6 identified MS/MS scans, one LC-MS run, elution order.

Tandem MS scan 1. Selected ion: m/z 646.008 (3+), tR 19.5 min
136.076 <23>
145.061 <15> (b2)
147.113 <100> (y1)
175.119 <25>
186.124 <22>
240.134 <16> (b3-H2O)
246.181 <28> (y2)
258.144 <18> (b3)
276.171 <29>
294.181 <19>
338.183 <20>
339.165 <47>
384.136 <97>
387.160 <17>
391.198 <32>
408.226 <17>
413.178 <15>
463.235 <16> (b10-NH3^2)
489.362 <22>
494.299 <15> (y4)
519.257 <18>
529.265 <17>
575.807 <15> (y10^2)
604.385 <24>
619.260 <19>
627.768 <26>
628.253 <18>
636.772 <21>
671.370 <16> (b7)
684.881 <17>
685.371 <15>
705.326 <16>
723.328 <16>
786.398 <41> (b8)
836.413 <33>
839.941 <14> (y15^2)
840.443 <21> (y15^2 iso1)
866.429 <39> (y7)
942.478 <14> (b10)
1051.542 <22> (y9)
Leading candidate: SGLGEKVDVGKDQEFTVK
Probability: 0.99

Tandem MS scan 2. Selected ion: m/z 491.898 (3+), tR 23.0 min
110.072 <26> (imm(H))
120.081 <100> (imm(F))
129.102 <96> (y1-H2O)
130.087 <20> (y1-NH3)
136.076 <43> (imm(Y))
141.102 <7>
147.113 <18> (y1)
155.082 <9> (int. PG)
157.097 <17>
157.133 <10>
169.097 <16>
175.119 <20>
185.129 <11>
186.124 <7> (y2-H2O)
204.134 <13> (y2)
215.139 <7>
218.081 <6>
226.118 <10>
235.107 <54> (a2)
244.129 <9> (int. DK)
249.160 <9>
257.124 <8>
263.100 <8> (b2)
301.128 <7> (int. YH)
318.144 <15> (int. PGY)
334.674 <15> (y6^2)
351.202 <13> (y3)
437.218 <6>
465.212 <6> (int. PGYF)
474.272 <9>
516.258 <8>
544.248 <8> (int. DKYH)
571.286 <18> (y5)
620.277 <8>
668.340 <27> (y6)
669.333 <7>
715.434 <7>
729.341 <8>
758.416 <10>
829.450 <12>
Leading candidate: N(+0.98)FDKYHPGYFGK
Probability: 0.99

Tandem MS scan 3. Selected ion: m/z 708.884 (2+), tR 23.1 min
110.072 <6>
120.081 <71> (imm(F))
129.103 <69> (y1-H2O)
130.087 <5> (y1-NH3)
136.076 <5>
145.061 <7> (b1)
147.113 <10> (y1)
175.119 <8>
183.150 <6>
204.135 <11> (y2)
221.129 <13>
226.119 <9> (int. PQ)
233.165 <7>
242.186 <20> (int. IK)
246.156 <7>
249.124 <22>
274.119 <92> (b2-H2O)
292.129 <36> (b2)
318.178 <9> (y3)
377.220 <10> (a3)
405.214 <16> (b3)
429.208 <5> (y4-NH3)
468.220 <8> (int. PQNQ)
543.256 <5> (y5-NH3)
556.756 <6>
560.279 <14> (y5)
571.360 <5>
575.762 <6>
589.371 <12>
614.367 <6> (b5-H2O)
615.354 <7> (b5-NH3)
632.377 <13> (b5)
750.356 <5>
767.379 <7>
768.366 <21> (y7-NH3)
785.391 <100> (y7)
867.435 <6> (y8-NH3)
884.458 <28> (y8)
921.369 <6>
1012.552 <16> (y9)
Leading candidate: (+43.01)-TFIKVPQNQNGK
Probability: 0.99

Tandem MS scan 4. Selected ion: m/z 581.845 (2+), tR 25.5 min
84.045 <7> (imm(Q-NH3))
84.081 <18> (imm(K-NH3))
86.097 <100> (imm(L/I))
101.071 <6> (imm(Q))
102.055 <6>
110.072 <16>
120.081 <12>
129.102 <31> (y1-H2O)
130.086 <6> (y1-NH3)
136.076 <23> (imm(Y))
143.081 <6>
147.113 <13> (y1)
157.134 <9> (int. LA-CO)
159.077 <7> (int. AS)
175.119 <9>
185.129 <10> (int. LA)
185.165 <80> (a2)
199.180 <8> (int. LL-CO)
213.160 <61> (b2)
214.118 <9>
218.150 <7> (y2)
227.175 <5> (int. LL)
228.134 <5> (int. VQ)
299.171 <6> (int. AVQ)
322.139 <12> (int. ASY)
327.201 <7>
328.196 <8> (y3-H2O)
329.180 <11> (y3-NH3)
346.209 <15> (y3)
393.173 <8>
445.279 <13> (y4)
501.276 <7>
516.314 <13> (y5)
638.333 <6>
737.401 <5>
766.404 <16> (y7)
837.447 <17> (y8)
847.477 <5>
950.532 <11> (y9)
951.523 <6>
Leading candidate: VLLASYAVQAK
Probability: 0.99

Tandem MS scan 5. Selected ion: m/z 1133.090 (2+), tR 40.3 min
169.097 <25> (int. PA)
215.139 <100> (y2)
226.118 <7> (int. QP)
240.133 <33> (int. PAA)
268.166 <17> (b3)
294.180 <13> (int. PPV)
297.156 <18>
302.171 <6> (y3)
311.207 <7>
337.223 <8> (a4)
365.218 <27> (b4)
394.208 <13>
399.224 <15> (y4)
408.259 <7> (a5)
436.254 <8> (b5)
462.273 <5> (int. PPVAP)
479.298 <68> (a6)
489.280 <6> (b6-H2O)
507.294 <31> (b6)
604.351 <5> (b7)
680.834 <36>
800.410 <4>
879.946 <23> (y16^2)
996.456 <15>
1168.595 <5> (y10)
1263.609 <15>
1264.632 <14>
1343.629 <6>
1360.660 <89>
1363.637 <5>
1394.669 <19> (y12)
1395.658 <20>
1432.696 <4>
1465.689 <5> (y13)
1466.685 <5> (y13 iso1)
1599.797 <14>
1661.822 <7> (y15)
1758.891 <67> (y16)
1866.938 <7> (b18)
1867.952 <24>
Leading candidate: GPLPAAPPVAPERQPSWDPSPV
Probability: 0.99

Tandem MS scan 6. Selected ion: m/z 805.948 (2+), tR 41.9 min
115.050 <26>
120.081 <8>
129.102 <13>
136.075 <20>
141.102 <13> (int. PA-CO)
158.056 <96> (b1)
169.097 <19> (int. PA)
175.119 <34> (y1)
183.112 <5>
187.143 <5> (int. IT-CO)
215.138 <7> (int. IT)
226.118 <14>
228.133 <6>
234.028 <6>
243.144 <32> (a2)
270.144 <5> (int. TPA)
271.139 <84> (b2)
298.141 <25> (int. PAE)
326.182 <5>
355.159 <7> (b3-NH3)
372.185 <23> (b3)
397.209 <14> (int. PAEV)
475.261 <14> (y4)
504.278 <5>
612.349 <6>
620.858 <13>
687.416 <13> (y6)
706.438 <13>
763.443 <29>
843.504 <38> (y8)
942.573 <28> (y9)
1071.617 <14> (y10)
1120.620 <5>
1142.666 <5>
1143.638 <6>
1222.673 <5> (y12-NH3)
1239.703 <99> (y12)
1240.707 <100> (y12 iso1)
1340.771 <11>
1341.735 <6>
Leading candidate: (+43.01)-NITPAEVGVLVGKDR
Probability: 0.99

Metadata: In terms of species, the sample is from Homo sapiens. Experimental condition: material: lung tissue; clinical group: lung squamous cell carcinoma tumor; method: label-free LC-MS/MS, Q Exactive, basic reversed-phase fractionation; fraction: bRPLC fraction 07. Frag. method: HCD.